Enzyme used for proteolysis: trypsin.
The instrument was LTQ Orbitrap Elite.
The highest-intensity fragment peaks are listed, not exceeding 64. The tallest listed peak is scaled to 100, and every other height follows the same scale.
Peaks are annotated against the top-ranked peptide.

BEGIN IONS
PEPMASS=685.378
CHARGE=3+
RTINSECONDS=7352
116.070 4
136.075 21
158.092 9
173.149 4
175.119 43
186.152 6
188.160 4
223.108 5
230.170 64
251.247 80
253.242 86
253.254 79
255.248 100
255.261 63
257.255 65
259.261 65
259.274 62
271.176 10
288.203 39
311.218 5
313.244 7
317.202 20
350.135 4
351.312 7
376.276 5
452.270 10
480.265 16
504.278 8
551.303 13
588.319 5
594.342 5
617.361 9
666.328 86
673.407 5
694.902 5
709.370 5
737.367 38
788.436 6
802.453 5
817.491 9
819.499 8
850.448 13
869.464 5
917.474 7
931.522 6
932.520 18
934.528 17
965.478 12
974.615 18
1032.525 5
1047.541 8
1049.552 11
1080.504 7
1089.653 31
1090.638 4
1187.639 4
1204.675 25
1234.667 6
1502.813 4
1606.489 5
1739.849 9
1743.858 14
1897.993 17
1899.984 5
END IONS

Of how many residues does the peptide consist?
Residues: 14.

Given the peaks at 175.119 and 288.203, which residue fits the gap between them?
The peaks are 113.084 apart, matching leucine or isoleucine (L/I) with residue mass 113.084.

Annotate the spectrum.
175.119 y1, 288.203 y2, 504.278 y4, 617.361 y5, 974.615 y6, 1089.653 y7, 1204.675 y8, 694.902 y10(2+), 869.464 y13(2+), 317.202 b1, 480.265 b2, 551.303 b3, 666.328 b4, 737.367 b5, 850.448 b6, 965.478 b7, 1080.504 b8, 158.092 y1-17, 271.176 y2-17, 1187.639 y8-17, 452.270 a2, 709.370 a5, 350.135 int YAD, 588.319 int N[Deamidated]DK[TMT6plex], 673.407 int DK[TMT6plex]LS, 136.075 imm. Y, 230.170 tag ion

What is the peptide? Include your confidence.
[TMT6plex]-SYADAIN[Deamidated]DK[TMT6plex]LSELR
Assignment confidence: 99%
Competing matches: n/a

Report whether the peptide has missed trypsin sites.
It contains 1, located after K9.

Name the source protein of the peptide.
VWFD domain-containing protein (MGAL_10B092382A, A0A8B6HNF8), residues 2320 to 2333 (other genes whose proteins hold it: 1).